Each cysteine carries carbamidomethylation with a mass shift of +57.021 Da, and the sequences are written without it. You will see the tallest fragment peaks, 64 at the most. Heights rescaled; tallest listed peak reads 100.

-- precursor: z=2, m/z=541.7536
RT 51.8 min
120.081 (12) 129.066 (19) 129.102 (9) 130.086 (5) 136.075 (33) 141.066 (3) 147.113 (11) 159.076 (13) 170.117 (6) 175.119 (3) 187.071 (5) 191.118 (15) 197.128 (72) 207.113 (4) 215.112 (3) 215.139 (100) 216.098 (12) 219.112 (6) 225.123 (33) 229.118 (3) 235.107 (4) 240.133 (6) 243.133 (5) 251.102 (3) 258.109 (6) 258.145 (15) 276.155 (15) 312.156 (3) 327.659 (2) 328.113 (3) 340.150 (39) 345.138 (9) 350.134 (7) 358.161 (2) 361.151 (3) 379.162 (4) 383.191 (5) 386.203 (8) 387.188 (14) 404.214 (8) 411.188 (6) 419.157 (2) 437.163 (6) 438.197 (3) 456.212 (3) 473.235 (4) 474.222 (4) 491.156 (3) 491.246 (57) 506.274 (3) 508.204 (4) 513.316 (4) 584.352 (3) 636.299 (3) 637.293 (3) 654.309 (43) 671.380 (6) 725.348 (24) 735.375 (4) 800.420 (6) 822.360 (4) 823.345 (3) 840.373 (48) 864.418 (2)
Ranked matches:
* EIDAYSQEK, confident
PTMs: none; Elemental formula: C46H71N11O19; Calculated monoisotopic mass: 1081.4928 Da; Cleavages seen: 7 of 8; Protein: Malate dehydrogenase (mdh, Q1LKG0); Residues: 299-307; Cleavage: one end was not made by the enzyme
Assignments: 129.102 [y1-H2O]; 130.086 [y1-NH3]; 136.075 [imm. Y]; 147.113 [y1]; 159.076 [internal DA-CO]; 187.071 [internal DA]; 207.113 [internal AY-CO]; 215.139 [a2]; 216.098 [internal SQ]; 225.123 [b2-H2O]; 229.118 [internal ID]; 235.107 [internal AY]; 243.133 [b2]; 251.102 [internal YS]; 258.109 [internal QE]; 258.145 [y2-H2O]; 276.155 [y2]; 327.659 [y5++]; 340.150 [b3-H2O]; 345.138 [internal SQE]; 350.134 [internal DAY]; 358.161 [b3]; 361.151 [internal YSQ-H2O]; 379.162 [internal YSQ]; 386.203 [y3-H2O]; 387.188 [y3-NH3]; 404.214 [y3]; 411.188 [b4-H2O]; 473.235 [y4-H2O]; 474.222 [y4-NH3]; 491.246 [y4]; 508.204 [internal YSQE]; 636.299 [y5-H2O]; 654.309 [y5]; 725.348 [y6]; 822.360 [y7-H2O]; 823.345 [y7-NH3]; 840.373 [y7]

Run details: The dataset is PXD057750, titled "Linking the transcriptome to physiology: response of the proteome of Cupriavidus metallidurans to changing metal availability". Species of origin: Cupriavidus metallidurans CH34. The proteins had been digested by trypsin. Setup: Orbitrap Exploris 480, HCD.